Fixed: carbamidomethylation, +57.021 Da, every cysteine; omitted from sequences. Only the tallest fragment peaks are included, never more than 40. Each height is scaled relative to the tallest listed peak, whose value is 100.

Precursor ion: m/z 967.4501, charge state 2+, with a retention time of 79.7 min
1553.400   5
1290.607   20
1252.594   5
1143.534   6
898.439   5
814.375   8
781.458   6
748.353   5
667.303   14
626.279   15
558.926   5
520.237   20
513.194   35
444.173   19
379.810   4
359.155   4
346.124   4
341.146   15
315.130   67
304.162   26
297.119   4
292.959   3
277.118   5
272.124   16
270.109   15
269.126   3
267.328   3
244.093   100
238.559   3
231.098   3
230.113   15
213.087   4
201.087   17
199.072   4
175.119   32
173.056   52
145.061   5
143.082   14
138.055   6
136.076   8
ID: [Carbamyl]-EAAESLFESLFFSEER (probable, 90%)
Elemental formula: C86H124N20O31
Calculated mass: 1932.8741 Da
Cleavages seen: 11 of 15
From protein: DNA-directed RNA polymerase subunit beta (rpoB, A0A1Q1L9C9)
Species: Vibrio anguillarum
Observed mass: 1932.886 Da
Annotation:
- internal AA, 143.082
- a1, 145.061
- b1, 173.056
- y1, 175.119
- internal AE, 201.087
- b2, 244.093
- internal AAE, 272.124
- internal FE, 277.118
- b3-H2O, 297.119
- y2, 304.162
- b3, 315.130
- internal SEE, 346.124
- internal AAES, 359.155
- b4, 444.173
- b5-H2O, 513.194
- y4, 520.237
- b6-H2O, 626.279
- y5, 667.303
- y6, 814.375
- y9, 1143.534
- y10, 1290.607

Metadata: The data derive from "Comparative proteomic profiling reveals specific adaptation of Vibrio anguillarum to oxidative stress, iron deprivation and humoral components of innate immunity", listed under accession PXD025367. Species of origin: Vibrio anguillarum. Digestion: trypsin. Instrument: Q Exactive; fragmentation: HCD.